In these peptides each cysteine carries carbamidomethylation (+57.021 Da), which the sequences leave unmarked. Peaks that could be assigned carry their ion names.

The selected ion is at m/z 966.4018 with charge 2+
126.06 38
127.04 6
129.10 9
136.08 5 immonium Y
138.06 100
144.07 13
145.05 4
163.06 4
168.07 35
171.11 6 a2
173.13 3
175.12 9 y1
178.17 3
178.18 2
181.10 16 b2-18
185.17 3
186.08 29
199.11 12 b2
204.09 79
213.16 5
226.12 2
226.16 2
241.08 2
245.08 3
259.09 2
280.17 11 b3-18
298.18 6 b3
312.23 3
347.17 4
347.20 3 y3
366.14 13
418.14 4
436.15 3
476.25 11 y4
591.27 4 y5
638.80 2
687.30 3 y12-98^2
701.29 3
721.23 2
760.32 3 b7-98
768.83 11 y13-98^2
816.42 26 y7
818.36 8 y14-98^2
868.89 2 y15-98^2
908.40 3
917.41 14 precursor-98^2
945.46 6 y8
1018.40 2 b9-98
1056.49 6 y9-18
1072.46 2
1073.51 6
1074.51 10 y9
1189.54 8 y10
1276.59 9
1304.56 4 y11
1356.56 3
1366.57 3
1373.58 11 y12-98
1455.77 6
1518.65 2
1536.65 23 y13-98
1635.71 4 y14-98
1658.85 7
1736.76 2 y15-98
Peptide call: PTVYS[Phospho]DDEEPKDETAR
Reliability: almost certain
Other possibilities: n/a
Mods: phosphorylation on S5
Molecular formula: C77H119N20O36P
Calculated monoisotopic mass: 1930.7833 Da
Mass error: +2.9 ppm
Bonds covered: 11 of 15
Taxon: Mus musculus
Residues whose order the peaks leave open: P1-T2, Y4-S5, P10-K11, T14-A15

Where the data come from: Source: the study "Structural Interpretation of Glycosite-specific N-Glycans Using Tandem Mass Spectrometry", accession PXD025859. Experimental condition: organism: Mus musculus; material: brain; treatment: sialidase. Enzyme used for proteolysis: trypsin. Measured on Orbitrap Fusion Lumos (HCD).